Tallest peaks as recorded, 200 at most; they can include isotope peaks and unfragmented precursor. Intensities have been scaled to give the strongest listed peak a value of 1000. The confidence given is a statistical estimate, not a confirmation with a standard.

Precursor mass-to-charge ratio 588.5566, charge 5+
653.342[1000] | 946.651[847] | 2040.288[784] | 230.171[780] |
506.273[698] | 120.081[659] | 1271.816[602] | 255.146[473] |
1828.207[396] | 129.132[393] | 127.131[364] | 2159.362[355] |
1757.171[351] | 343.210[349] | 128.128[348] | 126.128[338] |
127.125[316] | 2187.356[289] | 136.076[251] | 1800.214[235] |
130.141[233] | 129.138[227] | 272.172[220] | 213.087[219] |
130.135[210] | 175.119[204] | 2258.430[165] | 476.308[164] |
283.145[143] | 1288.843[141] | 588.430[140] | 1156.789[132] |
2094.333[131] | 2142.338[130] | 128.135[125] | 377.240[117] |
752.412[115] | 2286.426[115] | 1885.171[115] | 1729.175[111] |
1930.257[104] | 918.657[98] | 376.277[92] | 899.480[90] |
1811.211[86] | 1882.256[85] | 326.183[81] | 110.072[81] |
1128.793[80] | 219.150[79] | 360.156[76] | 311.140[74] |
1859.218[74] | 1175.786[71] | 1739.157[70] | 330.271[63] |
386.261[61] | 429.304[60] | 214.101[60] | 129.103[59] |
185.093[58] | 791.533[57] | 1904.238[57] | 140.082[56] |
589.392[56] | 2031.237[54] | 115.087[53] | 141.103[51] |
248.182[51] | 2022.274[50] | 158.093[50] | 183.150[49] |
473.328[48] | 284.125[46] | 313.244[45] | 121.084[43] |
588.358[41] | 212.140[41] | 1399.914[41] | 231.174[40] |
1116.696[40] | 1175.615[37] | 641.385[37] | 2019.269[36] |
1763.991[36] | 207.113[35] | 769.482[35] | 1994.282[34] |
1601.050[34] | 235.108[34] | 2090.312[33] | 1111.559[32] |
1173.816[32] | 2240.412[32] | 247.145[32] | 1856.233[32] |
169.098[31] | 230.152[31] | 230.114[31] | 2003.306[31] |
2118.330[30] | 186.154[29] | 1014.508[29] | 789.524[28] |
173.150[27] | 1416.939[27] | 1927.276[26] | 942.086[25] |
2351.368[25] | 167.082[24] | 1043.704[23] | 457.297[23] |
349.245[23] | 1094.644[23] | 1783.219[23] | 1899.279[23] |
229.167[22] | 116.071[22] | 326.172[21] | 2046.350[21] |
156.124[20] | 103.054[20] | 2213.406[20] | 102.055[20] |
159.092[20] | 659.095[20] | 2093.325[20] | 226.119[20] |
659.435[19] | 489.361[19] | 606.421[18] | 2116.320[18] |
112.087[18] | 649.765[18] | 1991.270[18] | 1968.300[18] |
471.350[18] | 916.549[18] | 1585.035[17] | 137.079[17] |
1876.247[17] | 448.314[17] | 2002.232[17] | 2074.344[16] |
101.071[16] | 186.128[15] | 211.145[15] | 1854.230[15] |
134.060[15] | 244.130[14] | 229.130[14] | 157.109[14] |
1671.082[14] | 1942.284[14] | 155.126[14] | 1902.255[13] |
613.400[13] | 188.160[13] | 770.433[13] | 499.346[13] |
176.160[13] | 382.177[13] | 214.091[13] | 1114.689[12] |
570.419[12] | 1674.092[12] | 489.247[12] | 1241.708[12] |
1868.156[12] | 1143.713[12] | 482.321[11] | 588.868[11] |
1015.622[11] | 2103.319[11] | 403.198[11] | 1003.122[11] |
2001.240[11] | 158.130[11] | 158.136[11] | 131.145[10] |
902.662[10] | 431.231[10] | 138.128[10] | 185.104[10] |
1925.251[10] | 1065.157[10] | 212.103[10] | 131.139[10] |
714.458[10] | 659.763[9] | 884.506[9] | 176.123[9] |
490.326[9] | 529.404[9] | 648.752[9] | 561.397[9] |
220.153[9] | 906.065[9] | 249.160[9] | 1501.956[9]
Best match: FVIK(+229.16)PIDK(+229.16)K(+229.16)APDFVFYAPR (confident, 99%)
PTMs: a TMT 6/10/11-plex tag on K4, a TMT 6/10/11-plex tag on K8 and a TMT 6/10/11-plex tag on K9
Chemical formula: C135[13C]12H227N28[15N]3O31
Calculated mass: 2937.7453 Da
Precursor mass error: +0.5 ppm
Intensity explained: 67%
Order taken from the database: F1-V2, I3-K8
Labelled peaks: y5 653.342, b12 2040.288, cleaved tag 230.171, y4 506.273, immonium F 120.081, y2-NH3 255.146, b10 1828.207, reporter ion 129.132, reporter ion 127.131, a13 2159.362, b9 1757.171, y3 343.210, reporter ion 128.128, reporter ion 126.128, reporter ion 127.125, b13 2187.356, immonium Y 136.076, a10 1800.214, reporter ion 130.141, reporter ion 129.138, y2 272.172, internal PD 213.087, reporter ion 130.135, y1 175.119, a14 2258.430, internal FY-CO 283.145, reporter ion 128.135, y6 752.412, b14 2286.426, a9 1729.175, y7 899.480, y3-NH3 326.183, a2 219.150, internal PDF 360.156, internal FY 311.140, b9-H2O 1739.157, internal K(+229.16)A 429.304, internal PD-CO 185.093, internal AP-CO 141.103, b12-H2O 2022.274, y1-NH3 158.093, internal PI-CO 183.150, internal APD 284.125, immonium F iso1 121.084, b8 1399.914, cleaved tag iso1 231.174, internal K(+229.16)APD 641.385, internal YA-CO 207.113, internal YA 235.108, y9 1111.559, b2 247.145, internal AP 169.098, y8 1014.508, internal PID 326.172, immonium R-NH3 112.087, internal IK(+229.16) 471.350, immonium Y iso1 137.079, internal PI 211.145, y1-H2O 157.109, y11²⁺ 770.433, internal FYA 382.177, internal PD iso1 214.091, internal VIK(+229.16) 570.419, y4-NH3 489.247, b14²⁺ 1143.713, reporter ion 131.145, b11 1925.251, reporter ion 131.139, y1 iso1 176.123, a2 iso1 220.153

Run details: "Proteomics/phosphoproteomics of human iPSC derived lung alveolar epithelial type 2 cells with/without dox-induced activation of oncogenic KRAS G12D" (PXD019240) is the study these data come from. Sample: Homo sapiens. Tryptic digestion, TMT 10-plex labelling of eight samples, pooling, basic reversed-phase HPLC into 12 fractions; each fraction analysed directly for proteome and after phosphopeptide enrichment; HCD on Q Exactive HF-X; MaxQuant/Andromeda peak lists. Sample details: strain: iPSC line with NKX2-1 GFP and SFTPC tdTomato reporters; material: iPSC-derived alveolar epithelial type 2 cells; genotype: doxycycline-inducible KRAS G12D in AAVS1; extract: whole proteome; tmt mix: doxycycline vs vehicle. The peptides result from digestion with trypsin. The mass spectrometer was Q Exactive HF-X. Note that fragments of known charge are reported as if singly charged.